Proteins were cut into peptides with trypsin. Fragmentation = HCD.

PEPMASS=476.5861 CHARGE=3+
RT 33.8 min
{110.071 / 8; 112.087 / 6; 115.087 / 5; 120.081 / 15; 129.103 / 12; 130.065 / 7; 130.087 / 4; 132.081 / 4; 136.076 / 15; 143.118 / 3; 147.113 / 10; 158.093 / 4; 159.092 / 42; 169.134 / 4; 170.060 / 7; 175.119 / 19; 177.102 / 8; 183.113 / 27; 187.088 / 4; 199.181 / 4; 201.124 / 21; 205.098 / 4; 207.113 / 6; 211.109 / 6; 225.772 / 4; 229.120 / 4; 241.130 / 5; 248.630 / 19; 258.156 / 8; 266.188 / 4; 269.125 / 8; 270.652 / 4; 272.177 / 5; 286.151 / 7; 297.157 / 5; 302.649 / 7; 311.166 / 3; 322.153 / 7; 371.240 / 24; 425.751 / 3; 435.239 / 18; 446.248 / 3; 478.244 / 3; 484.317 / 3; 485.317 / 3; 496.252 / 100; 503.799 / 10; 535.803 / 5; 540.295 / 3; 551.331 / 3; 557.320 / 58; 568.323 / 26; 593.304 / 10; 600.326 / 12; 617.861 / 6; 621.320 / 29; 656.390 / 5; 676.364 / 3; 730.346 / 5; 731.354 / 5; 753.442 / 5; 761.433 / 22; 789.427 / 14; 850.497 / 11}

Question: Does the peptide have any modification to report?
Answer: Yes; oxidation on M10.

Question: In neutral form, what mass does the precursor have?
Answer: Computed: 1426.736 Da. Method: (m/z − 1.00728) × 3.

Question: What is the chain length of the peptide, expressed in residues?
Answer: It contains 11 residues.

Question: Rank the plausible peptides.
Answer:
* EVERPPVWLM[Oxidation]R: near certain, 99%

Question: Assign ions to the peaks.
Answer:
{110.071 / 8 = unassigned; 112.087 / 6 = immonium R-NH3; 115.087 / 5 = unassigned; 120.081 / 15 = unassigned; 129.103 / 12 = unassigned; 130.065 / 7 = unassigned; 130.087 / 4 = unassigned; 132.081 / 4 = unassigned; 136.076 / 15 = unassigned; 143.118 / 3 = unassigned; 147.113 / 10 = unassigned; 158.093 / 4 = y1-NH3; 159.092 / 42 = immonium W; 169.134 / 4 = unassigned; 170.060 / 7 = unassigned; 175.119 / 19 = y1; 177.102 / 8 = unassigned; 183.113 / 27 = unassigned; 187.088 / 4 = unassigned; 199.181 / 4 = unassigned; 201.124 / 21 = a2; 205.098 / 4 = unassigned; 207.113 / 6 = unassigned; 211.109 / 6 = b2-H2O; 225.772 / 4 = unassigned; 229.120 / 4 = b2; 241.130 / 5 = unassigned; 248.630 / 19 = b4-H2O 2+; 258.156 / 8 = y2-CH4SO; 266.188 / 4 = unassigned; 269.125 / 8 = unassigned; 270.652 / 4 = unassigned; 272.177 / 5 = unassigned; 286.151 / 7 = internal-ER; 297.157 / 5 = b5-H2O 2+; 302.649 / 7 = y4-NH3 2+; 311.166 / 3 = y4 2+; 322.153 / 7 = y2; 371.240 / 24 = y3-CH4SO; 425.751 / 3 = unassigned; 435.239 / 18 = y3; 446.248 / 3 = unassigned; 478.244 / 3 = unassigned; 484.317 / 3 = unassigned; 485.317 / 3 = unassigned; 496.252 / 100 = b4-H2O; 503.799 / 10 = y8-CH4SO 2+; 535.803 / 5 = y8 2+; 540.295 / 3 = unassigned; 551.331 / 3 = unassigned; 557.320 / 58 = y4-CH4SO; 568.323 / 26 = y9-CH4SO 2+; 593.304 / 10 = b5-H2O; 600.326 / 12 = y9 2+; 617.861 / 6 = unassigned; 621.320 / 29 = y4; 656.390 / 5 = y5-CH4SO; 676.364 / 3 = unassigned; 730.346 / 5 = unassigned; 731.354 / 5 = unassigned; 753.442 / 5 = y6-CH4SO; 761.433 / 22 = unassigned; 789.427 / 14 = b7-H2O; 850.497 / 11 = y7-CH4SO}

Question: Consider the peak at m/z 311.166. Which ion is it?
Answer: The signal at m/z 311.166 is annotated y4 2+: the last 4 residues (WLMR), charge 2+.